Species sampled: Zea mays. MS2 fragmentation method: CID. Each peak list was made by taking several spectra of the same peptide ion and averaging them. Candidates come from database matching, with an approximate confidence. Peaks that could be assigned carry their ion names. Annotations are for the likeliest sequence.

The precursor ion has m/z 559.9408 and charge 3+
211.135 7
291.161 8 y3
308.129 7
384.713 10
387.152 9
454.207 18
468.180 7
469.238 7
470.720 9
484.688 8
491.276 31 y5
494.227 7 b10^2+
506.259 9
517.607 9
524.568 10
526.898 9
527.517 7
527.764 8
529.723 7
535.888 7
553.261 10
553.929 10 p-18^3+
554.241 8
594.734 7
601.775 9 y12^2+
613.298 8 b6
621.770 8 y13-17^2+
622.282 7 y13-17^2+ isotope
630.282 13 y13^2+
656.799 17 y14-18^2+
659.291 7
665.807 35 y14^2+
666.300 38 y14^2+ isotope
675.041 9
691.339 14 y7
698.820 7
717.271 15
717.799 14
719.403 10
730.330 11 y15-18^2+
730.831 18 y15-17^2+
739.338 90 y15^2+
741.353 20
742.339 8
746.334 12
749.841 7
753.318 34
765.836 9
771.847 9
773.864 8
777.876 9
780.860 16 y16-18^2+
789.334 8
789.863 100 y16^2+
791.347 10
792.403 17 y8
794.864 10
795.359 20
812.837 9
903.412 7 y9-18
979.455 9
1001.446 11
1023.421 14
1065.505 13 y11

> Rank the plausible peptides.
VTFAGHSGETEASLSGK
Reliability: 99%